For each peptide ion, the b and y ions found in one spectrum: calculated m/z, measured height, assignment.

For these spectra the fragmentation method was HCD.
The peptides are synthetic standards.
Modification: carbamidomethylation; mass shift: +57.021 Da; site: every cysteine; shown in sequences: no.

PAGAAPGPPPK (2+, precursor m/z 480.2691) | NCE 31
- 169.097 | 420 (b2)
- 226.119 | 180 (b3)
- 244.166 | 100 (y2)
- 296.676 | 20 (y6^2+)
- 297.156 | 220 (b4)
- 341.218 | 160 (y3)
- 368.193 | 180 (b5)
- 438.271 | 220 (y4)
- 465.246 | 20 (b6)
- 495.293 | 60 (y5)
- 522.267 | 190 (b7)
- 592.345 | 769 (y6)
- 619.320 | 30 (b8)
- 663.382 | 230 (y7)
- 716.373 | 20 (b9)
- 734.420 | 80 (y8)
- 791.441 | 999 (y9)
- 862.478 | 799 (y10)

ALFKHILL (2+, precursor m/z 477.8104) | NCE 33
- 132.102 | 190 (y1)
- 185.128 | 340 (b2)
- 245.186 | 430 (y2)
- 299.179 | 110 (b5^2+)
- 332.197 | 70 (b3)
- 355.721 | 120 (b6^2+)
- 358.270 | 20 (y3)
- 385.750 | 140 (y6^2+)
- 412.263 | 90 (b7^2+)
- 442.292 | 110 (y7^2+)
- 460.292 | 130 (b4)
- 495.329 | 200 (y4)
- 597.351 | 629 (b5)
- 623.424 | 180 (y5)
- 710.435 | 999 (b6)
- 770.492 | 420 (y6)
- 823.519 | 90 (b7)
- 883.576 | 20 (y7)

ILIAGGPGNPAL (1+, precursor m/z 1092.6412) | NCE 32
- 203.139 | 30 (y2)
- 227.175 | 350 (b2)
- 300.192 | 999 (y3)
- 340.259 | 200 (b3)
- 411.297 | 70 (b4)
- 414.235 | 100 (y4)
- 468.318 | 40 (b5)
- 525.340 | 170 (b6)
- 568.309 | 719 (y6)
- 622.392 | 10 (b7)
- 625.330 | 350 (y7)
- 679.414 | 140 (b8)
- 682.352 | 210 (y8)
- 753.389 | 60 (y9)
- 793.457 | 190 (b9)
- 866.473 | 20 (y10)
- 890.509 | 20 (b10)
- 961.547 | 20 (b11)

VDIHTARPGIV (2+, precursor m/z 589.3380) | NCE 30
- 118.086 | 30 (y1)
- 215.103 | 110 (b2)
- 231.170 | 50 (y2)
- 385.245 | 130 (y4)
- 425.748 | 869 (y8^2+)
- 465.246 | 190 (b4)
- 474.257 | 60 (b9^2+)
- 482.290 | 539 (y9^2+)
- 530.799 | 220 (b10^2+)
- 539.804 | 310 (y10^2+)
- 541.346 | 70 (y5)
- 566.293 | 100 (b5)
- 612.383 | 290 (y6)
- 713.430 | 999 (y7)
- 793.432 | 130 (b7)
- 850.489 | 320 (y8)
- 963.573 | 30 (y9)

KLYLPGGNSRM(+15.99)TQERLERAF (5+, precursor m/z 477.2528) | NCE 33
- 166.086 | 111 (y1)
- 237.123 | 25 (y2)
- 242.186 | 62 (b2)
- 393.224 | 25 (y3)
- 396.230 | 62 (y6^2+)
- 405.250 | 604 (b3)
- 460.751 | 12 (y7^2+)
- 488.254 | 25 (b13^3+)
- 513.928 | 25 (y12^3+)
- 518.334 | 382 (b4)
- 522.267 | 62 (y4)
- 524.780 | 86 (y8^2+)
- 551.942 | 173 (y13^3+)
- 570.950 | 136 (y14^3+)
- 575.304 | 62 (y9^2+)
- 589.957 | 999 (y15^3+)
- 622.308 | 938 (y16^3+)
- 635.351 | 25 (y5)
- 648.822 | 12 (y10^2+)

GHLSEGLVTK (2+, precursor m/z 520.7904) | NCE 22
- 147.113 | 70 (y1)
- 195.088 | 999 (b2)
- 248.160 | 160 (y2)
- 308.172 | 549 (b3)
- 347.229 | 40 (y3)
- 395.204 | 70 (b4)
- 397.214 | 20 (b8^2+)
- 447.738 | 30 (b9^2+)
- 460.313 | 10 (y4)
- 492.280 | 120 (y9^2+)
- 517.334 | 100 (y5)
- 524.246 | 70 (b5)
- 581.268 | 10 (b6)
- 646.377 | 80 (y6)
- 694.352 | 60 (b7)
- 733.409 | 669 (y7)
- 793.420 | 130 (b8)
- 846.493 | 899 (y8)
- 894.468 | 50 (b9)

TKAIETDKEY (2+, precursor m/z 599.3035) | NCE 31
- 182.081 | 170 (y1)
- 230.150 | 789 (b2)
- 301.187 | 330 (b3)
- 311.124 | 60 (y2)
- 414.271 | 160 (b4)
- 439.219 | 200 (y3)
- 508.767 | 370 (b9^2+)
- 543.314 | 120 (b5)
- 548.780 | 240 (y9^2+)
- 554.246 | 130 (y4)
- 655.293 | 260 (y5)
- 759.388 | 200 (b7)
- 784.336 | 460 (y6)
- 887.483 | 170 (b8)
- 897.420 | 380 (y7)
- 968.457 | 999 (y8)
- 1016.526 | 110 (b9)

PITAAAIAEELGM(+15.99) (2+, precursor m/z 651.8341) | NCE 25
- 166.053 | 490 (y1)
- 211.144 | 60 (b2)
- 223.075 | 999 (y2)
- 312.192 | 80 (b3)
- 336.159 | 400 (y3)
- 383.229 | 90 (b4)
- 454.266 | 150 (b5)
- 465.201 | 140 (y4)
- 525.303 | 559 (b6)
- 594.244 | 110 (y5)
- 638.387 | 450 (b7)
- 665.281 | 500 (y6)
- 709.424 | 170 (b8)
- 778.365 | 90 (y7)
- 838.467 | 140 (b9)
- 849.402 | 40 (y8)
- 920.439 | 20 (y9)
- 967.509 | 370 (b10)
- 991.477 | 10 (y10)
- 1080.594 | 120 (b11)
- 1092.524 | 20 (y11)
- 1137.615 | 70 (b12)

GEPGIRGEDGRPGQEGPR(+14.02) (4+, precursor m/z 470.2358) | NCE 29
- 187.071 | 80 (b2)
- 343.209 | 20 (y3)
- 484.257 | 190 (y9^2+)
- 513.266 | 40 (y14^3+)
- 532.273 | 280 (y15^3+)
- 541.771 | 20 (y10^2+)
- 564.624 | 999 (y16^3+)
- 634.803 | 10 (y12^2+)
- 754.384 | 20 (y7)

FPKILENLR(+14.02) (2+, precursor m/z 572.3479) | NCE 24
- 189.135 | 70 (y1)
- 245.128 | 120 (b2)
- 302.219 | 30 (y2)
- 373.223 | 150 (b3)
- 416.262 | 60 (y3)
- 450.287 | 999 (y7^2+)
- 486.307 | 180 (b4)
- 498.814 | 659 (y8^2+)
- 545.304 | 110 (y4)
- 599.392 | 50 (b5)
- 658.388 | 330 (y5)
- 728.434 | 40 (b6)
- 771.472 | 320 (y6)
- 899.567 | 220 (y7)

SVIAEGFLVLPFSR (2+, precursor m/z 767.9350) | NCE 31
- 175.119 | 70 (y1)
- 187.108 | 440 (b2)
- 262.151 | 40 (y2)
- 300.192 | 490 (b3)
- 371.229 | 200 (b4)
- 409.219 | 20 (y3)
- 500.271 | 70 (b5)
- 506.272 | 999 (y4)
- 557.293 | 70 (b6)
- 618.343 | 10 (y11^2+)
- 619.356 | 719 (y5)
- 704.361 | 100 (b7)
- 718.425 | 669 (y6)
- 817.445 | 80 (b8)
- 831.509 | 589 (y7)
- 916.514 | 40 (b9)
- 978.577 | 290 (y8)
- 1035.599 | 849 (y9)
- 1164.641 | 420 (y10)
- 1235.678 | 480 (y11)
- 1348.762 | 100 (y12)